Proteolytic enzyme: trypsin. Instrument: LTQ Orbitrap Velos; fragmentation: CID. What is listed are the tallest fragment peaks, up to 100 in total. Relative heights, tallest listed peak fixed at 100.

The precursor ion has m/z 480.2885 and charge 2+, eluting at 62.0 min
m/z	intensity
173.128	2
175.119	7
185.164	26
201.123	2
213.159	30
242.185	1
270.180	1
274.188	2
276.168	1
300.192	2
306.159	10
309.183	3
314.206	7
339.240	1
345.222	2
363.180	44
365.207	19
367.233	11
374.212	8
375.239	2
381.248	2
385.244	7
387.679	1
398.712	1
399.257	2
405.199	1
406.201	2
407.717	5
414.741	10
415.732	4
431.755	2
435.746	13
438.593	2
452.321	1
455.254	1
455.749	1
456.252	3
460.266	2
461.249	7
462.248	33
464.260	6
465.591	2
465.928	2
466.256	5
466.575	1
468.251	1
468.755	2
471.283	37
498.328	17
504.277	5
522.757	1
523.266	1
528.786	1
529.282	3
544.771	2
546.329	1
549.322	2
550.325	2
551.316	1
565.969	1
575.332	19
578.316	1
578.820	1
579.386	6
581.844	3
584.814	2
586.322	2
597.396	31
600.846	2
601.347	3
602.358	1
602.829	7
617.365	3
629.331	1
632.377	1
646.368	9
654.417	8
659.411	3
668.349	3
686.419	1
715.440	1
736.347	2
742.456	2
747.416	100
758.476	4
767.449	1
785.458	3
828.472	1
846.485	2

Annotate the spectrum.
y1+ +R (175.119) | y2+ +M (306.159) | y3+ +G (363.180) | y4+ +V (462.248) | y5+ +L (575.332) | y6+ +A (646.368) | y7+ +T (747.416) | y7++ (374.212) | y8+ +V (846.485) | b2+ +IV (213.159) | b3+ +T (314.206) | b4+ +A (385.244) | b5+ +L (498.328) | b6+ +V (597.396) | b7+ +G (654.417) | b8+ +M (785.458) | y7-H2O++ (365.207) | y8-H2O+ (828.472) | y8-H2O++ (414.741) | b4-H2O+ (367.233) | b6-H2O+ (579.386) | b8-H2O+ (767.449) | a2+ (185.164) | p-H2O++ (471.283) | internal VT-CO (173.128) | internal VT (201.123) | internal LVG (270.180)

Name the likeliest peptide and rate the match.
IVTALVGMR (confidence 99%)

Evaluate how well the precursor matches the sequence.
-1.0 ppm, based on a calculated m/z of 480.2890.

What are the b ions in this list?
b2, b3, b4, b5, b6, b7 and b8.

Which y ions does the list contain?
y1, y2, y3, y4, y5, y6, y7 and y8.

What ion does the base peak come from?
The m/z 747.416 peak is y7+, meaning the last 7 residues (TALVGMR), charge 1+.